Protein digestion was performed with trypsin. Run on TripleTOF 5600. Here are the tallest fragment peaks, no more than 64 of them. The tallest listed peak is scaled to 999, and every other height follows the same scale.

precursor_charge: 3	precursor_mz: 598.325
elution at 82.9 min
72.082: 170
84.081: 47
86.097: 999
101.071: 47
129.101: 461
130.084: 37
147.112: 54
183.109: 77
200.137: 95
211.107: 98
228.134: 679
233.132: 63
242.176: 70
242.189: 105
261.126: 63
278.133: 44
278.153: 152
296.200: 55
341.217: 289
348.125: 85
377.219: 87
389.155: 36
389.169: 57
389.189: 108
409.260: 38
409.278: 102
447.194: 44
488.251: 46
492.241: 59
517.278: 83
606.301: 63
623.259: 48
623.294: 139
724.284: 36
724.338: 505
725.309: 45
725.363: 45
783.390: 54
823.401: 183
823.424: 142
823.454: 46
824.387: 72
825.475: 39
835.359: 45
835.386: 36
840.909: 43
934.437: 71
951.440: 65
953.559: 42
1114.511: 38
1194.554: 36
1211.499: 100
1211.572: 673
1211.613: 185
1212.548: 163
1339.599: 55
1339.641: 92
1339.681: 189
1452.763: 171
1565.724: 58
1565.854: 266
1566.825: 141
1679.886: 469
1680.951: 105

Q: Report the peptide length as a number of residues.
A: Length: 15 residues.

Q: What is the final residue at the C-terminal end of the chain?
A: Lysine, written K.

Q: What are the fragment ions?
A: y1 +K (147.112), y2 +M (278.153), y3 +V (377.219), y4 +D (492.241), y5 +M (623.294), y6 +T (724.338), y7 +V (823.401), y8 +Q (951.440), y9 +Y (1114.511), y10 +P (1211.572), y10++ (606.301), y11 +K (1339.681), y12 +L (1452.763), y13 +L (1565.854), y14 +N (1679.886), b2 +IN (228.134), b3 +L (341.217), y1-H2O (129.101), y1-NH3 (130.084), y2-NH3 (261.126), y8-NH3 (934.437), y10-NH3 (1194.554), b2-NH3 (211.107), b7-NH3 (825.475), b8-NH3 (953.559), a2 (200.137), LK internal (242.189), TMD internal (348.125), VTMD internal (447.194), PYQV internal (488.251), KPYQ internal (517.278), immonium V (72.082), immonium K-NH3 (84.081), immonium L/I (86.097), immonium Q (101.071)

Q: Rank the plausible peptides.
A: INLLKPYQVTMDVMK
Reliability: very high